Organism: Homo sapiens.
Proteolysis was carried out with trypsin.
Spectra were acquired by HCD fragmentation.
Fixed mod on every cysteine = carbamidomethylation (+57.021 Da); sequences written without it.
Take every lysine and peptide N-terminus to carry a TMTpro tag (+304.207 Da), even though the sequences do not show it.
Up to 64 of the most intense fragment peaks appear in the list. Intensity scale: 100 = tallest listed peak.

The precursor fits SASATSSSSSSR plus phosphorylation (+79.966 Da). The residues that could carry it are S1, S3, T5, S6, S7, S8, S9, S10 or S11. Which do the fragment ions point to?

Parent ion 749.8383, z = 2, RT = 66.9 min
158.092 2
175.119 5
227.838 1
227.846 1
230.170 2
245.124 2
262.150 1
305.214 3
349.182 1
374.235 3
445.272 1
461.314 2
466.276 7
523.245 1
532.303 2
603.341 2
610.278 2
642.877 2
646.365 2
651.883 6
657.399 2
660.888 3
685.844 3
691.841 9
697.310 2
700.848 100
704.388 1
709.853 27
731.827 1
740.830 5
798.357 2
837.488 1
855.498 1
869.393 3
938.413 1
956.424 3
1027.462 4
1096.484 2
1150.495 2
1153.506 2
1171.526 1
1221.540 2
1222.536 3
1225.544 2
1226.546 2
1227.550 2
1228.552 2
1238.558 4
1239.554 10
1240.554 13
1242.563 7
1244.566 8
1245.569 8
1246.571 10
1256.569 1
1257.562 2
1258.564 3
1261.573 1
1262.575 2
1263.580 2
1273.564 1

y10 at 956.424 and y11 at 1027.462 will fit S1 but will not fit S3. It is S1, and not T5, that fits y9 at 869.393, y10 at 956.424 and y11 at 1027.462. Ion(s) y9 at 869.393, y10 at 956.424 and y11 at 1027.462: match for S1, no match for S6. site: S1 | peptide: S(+79.97)ASATSSSSSSR.

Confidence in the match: 0.99
Ions assigned:
175.119: y1
262.150: y2
349.182: y3
523.245: y5
610.278: y6
697.310: y7
798.357: y8
869.393: y9
956.424: y10
1027.462: y11
1150.495: b9
158.092: y1-NH3
245.124: y2-NH3
938.413: y10-H2O
445.272: b2-H3PO4
532.303: b3-H3PO4
603.341: b4-H3PO4
704.388: b5-H3PO4
700.848: precursor-H3PO4++
740.830: precursor-H2O++
305.214: tag ion